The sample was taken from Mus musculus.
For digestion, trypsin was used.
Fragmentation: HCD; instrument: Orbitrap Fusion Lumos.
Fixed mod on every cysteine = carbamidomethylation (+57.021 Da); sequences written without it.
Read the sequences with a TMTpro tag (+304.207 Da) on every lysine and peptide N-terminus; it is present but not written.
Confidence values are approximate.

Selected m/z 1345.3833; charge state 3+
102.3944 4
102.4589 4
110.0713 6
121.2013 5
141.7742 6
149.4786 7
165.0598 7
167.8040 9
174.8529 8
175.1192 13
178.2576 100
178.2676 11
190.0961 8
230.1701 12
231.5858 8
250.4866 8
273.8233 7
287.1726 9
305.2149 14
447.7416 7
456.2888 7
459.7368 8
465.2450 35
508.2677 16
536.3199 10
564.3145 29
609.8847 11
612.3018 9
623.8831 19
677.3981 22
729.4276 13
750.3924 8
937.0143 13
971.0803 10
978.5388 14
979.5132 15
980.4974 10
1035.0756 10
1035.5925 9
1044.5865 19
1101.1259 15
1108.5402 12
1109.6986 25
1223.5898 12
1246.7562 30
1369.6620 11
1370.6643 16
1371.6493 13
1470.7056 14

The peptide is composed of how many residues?
Residue count: 28.

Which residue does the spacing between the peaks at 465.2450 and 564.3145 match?
A difference of 99.0695 is observed; it matches valine (V), residue mass 99.0684.

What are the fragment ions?
m/z 175.1192: y1
m/z 508.2677: y3
m/z 750.3924: y5
m/z 1108.5402: y8
m/z 1369.6620: y10
m/z 1470.7056: y11
m/z 465.2450: b1
m/z 564.3145: b2
m/z 677.3981: b3
m/z 1109.6986: b4
m/z 1246.7562: b5
m/z 623.8831: b5^2
m/z 729.4276: b7^2
m/z 937.0143: b11^2
m/z 978.5388: b12-H2O^2
m/z 1035.0756: b13-H2O^2
m/z 536.3199: a2
m/z 110.0713: imm(H)
m/z 305.2149: tag ion
m/z 1370.6643: y10 isotope

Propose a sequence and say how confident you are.
CVIKHPNGTQETILLNHTFNETQIEWFR
ID confidence: 99%

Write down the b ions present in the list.
b1, b2, b3, b4, b5, b7 and b11.

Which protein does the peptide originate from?
Aconitate hydratase, mitochondrial (Aco2, Q99KI0), residues 740 to 767.

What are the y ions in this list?
y1, y3, y5, y8, y10 and y11.